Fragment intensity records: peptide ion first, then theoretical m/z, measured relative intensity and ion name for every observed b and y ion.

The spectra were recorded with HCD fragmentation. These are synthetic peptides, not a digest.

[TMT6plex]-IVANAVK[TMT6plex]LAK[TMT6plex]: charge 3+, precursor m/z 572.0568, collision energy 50
m=343.254 h=999 = b1; m=376.276 h=410 = y1; m=442.323 h=480 = b2; m=447.313 h=370 = y2; m=459.331 h=30 = y4(2+); m=508.865 h=30 = y5(2+); m=513.360 h=290 = b3; m=544.384 h=20 = y6(2+); m=560.397 h=270 = y3; m=577.887 h=60 = b7(2+);
m=601.405 h=20 = y7(2+); m=627.403 h=370 = b4; m=634.429 h=10 = b8(2+); m=636.924 h=20 = y8(2+); m=686.458 h=20 = y9(2+); m=698.440 h=270 = b5; m=797.508 h=100 = b6; m=917.655 h=30 = y4

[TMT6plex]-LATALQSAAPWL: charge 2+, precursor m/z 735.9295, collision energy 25
m=318.181 h=90 = y2; m=415.234 h=999 = y3; m=486.271 h=90 = y4; m=586.376 h=30 = b4; m=699.460 h=50 = b5; m=827.519 h=60 = b6; m=914.551 h=40 = b7; m=985.588 h=150 = b8; m=1056.625 h=919 = b9

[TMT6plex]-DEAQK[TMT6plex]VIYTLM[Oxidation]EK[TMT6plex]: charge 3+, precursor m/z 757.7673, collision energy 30
m=326.681 h=21 = y3(2+); m=345.197 h=202 = b1; m=376.276 h=276 = y1; m=383.223 h=32 = y4(2+); m=474.240 h=138 = b2; m=505.318 h=159 = y2; m=515.800 h=330 = b5(2+); m=545.277 h=64 = b3; m=565.335 h=755 = b6(2+); m=621.877 h=999 = b7(2+);
m=652.354 h=149 = y3; m=673.335 h=42 = b4; m=703.408 h=680 = b8(2+); m=753.932 h=531 = b9(2+); m=765.438 h=106 = y4; m=810.474 h=319 = b10(2+); m=864.013 h=42 = y10(2+); m=866.485 h=159 = y5; m=883.992 h=64 = b11(2+); m=899.531 h=74 = y11(2+);
m=948.513 h=53 = b12(2+); m=964.052 h=32 = y12(2+); m=1029.549 h=223 = y6; m=1129.662 h=42 = b6; m=1142.633 h=74 = y7; m=1242.746 h=53 = b7

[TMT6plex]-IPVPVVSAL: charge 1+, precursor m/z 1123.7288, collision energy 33
m=203.139 h=20 = y2; m=290.171 h=10 = y3; m=343.254 h=999 = b1; m=389.239 h=40 = y4; m=440.307 h=210 = b2; m=539.375 h=839 = b3; m=585.361 h=390 = y6; m=636.428 h=20 = b4; m=684.429 h=10 = y7; m=735.497 h=230 = b5;
m=781.482 h=170 = y8; m=834.565 h=150 = b6; m=921.597 h=80 = b7; m=992.634 h=50 = b8

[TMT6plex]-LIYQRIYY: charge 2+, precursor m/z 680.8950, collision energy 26
m=182.081 h=190 = y1; m=343.254 h=490 = b1; m=345.145 h=210 = y2; m=452.284 h=539 = b5(2+); m=456.338 h=350 = b2; m=508.826 h=210 = b6(2+); m=590.358 h=999 = b7(2+); m=747.460 h=190 = b4; m=905.452 h=559 = y6; m=1018.536 h=839 = y7

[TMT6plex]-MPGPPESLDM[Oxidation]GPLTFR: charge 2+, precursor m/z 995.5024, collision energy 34
m=175.119 h=67 = y1; m=322.187 h=40 = y2; m=361.211 h=999 = b1; m=423.235 h=27 = y3; m=458.263 h=40 = b2; m=515.285 h=133 = b3; m=612.338 h=13 = b4; m=633.372 h=27 = y5; m=689.837 h=27 = y12(2+); m=690.393 h=67 = y6;
m=738.364 h=200 = y13(2+); m=766.874 h=27 = y14(2+); m=815.401 h=160 = y15(2+); m=837.429 h=146 = y7; m=838.433 h=80 = b6; m=925.465 h=27 = b7; m=952.456 h=27 = y8; m=1038.549 h=13 = b8; m=1152.572 h=27 = y10; m=1153.576 h=120 = b9;
m=1378.667 h=27 = y12; m=1532.741 h=13 = y14; m=1629.794 h=80 = y15

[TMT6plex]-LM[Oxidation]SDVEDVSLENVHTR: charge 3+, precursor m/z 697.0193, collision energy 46
m=175.119 h=500 = y1; m=207.116 h=44 = y3(2+); m=276.167 h=250 = y2; m=343.254 h=691 = b1; m=378.193 h=176 = y6(2+); m=413.226 h=235 = y3; m=490.290 h=367 = b2; m=512.294 h=132 = y4; m=577.322 h=132 = b3; m=626.337 h=309 = y5;
m=692.349 h=999 = b4; m=755.379 h=279 = y6; m=791.417 h=250 = b5; m=868.464 h=132 = y7; m=920.460 h=103 = b6; m=955.496 h=279 = y8; m=1035.487 h=206 = b7; m=1054.564 h=44 = y9; m=1134.555 h=15 = b8; m=1169.591 h=44 = y10

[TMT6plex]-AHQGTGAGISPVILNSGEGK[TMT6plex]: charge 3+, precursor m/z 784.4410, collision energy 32
m=301.207 h=150 = b1; m=376.276 h=450 = y1; m=391.211 h=100 = b6(2+); m=426.730 h=200 = b7(2+); m=433.297 h=549 = y2; m=438.266 h=100 = b2; m=455.241 h=699 = b8(2+); m=511.783 h=300 = b9(2+); m=555.299 h=699 = b10(2+); m=562.340 h=150 = y3;
m=566.325 h=100 = b3; m=603.825 h=450 = b11(2+); m=619.361 h=549 = y4; m=621.866 h=50 = y10(2+); m=653.359 h=799 = b12(2+); m=706.393 h=649 = y5; m=709.901 h=250 = b13(2+); m=724.394 h=100 = b5; m=766.443 h=350 = b14(2+); m=781.415 h=50 = b6;
m=820.436 h=999 = y6; m=852.453 h=200 = b7; m=909.474 h=250 = b8; m=933.520 h=549 = y7; m=1022.558 h=400 = b9; m=1046.604 h=250 = y8; m=1109.590 h=400 = b10; m=1242.725 h=150 = y10; m=1305.711 h=150 = b12; m=1329.758 h=100 = y11;
m=1418.795 h=100 = b13

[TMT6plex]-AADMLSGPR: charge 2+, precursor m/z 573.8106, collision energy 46
m=175.119 h=150 = y1; m=272.172 h=70 = y2; m=301.207 h=170 = b1; m=329.193 h=80 = y3; m=372.244 h=90 = b2; m=388.192 h=10 = y7(2+); m=416.225 h=60 = y4; m=487.271 h=999 = b3; m=529.309 h=40 = y5; m=618.312 h=410 = b4;
m=660.350 h=340 = y6; m=731.396 h=90 = b5; m=775.377 h=30 = y7; m=818.428 h=40 = b6; m=846.414 h=40 = y8; m=875.449 h=20 = b7